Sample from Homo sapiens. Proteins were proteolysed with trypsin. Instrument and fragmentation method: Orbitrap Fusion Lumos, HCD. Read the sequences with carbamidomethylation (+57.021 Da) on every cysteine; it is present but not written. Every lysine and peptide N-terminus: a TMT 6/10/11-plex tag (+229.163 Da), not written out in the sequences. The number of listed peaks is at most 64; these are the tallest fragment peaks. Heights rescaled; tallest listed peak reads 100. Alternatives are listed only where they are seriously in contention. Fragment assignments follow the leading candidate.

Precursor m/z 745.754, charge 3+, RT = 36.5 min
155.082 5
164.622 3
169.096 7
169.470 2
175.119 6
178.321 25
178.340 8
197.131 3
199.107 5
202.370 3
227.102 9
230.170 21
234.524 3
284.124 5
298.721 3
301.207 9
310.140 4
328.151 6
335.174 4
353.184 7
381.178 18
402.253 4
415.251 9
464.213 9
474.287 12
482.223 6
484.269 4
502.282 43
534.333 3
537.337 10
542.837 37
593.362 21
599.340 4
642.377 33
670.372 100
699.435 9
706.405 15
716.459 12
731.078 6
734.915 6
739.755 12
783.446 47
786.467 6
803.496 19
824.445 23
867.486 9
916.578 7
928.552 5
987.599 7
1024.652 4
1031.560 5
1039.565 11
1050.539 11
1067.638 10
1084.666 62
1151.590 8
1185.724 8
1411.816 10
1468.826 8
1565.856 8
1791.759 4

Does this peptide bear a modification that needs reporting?
No.

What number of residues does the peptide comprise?
Its length is 19 residues.

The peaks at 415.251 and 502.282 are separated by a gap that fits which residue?
A residue mass of 87.032, that of serine (S), matches the observed gap of 87.031.

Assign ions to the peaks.
175.119 = y1 +R | 716.459 = y4 +PSK | 803.496 = y5 +S | 402.253 = y5^2+ | 916.578 = y6 +I | 1084.666 = y8 +PA | 542.837 = y8^2+ | 1185.724 = y9 +T | 593.362 = y9^2+ | 1411.816 = y11 +PE | 706.405 = y11^2+ | 1468.826 = y12 +G | 734.915 = y12^2+ | 783.446 = y13^2+ +P | 867.486 = y15^2+ +PA | 301.207 = b1 +A | 415.251 = b3 +GG | 502.282 = b4 +S | 599.340 = b5 +P | 670.372 = b6 +A | 824.445 = b8 +PG | 1050.539 = b10 +PE | 1151.590 = b11 +T | 699.435 = y4-NH3 | 786.467 = y5-NH3 | 1067.638 = y8-NH3 | 484.269 = b4-H2O | 474.287 = a4 | 642.377 = a6 | 739.755 = prec-H2O^3+ | 155.082 = internal-PG | 169.096 = internal-PA | 199.107 = internal-TP | 227.102 = internal-PE | 284.124 = internal-GPE | 310.140 = internal-PET-H2O | 328.151 = internal-PET | 353.184 = internal-SPAP | 381.178 = internal-PGPE | 482.223 = internal-PGPET | 230.170 = intact tag

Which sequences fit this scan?
AGGSPAPGPETPAISPSKR, high

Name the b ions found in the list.
b1, b3, b4, b5, b6, b8, b10 and b11.

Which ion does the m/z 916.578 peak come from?
At m/z 916.578: y6, corresponding to the last 6 residues (ISPSKR), charge 1+.

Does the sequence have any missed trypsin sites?
Missed after K18; count 1.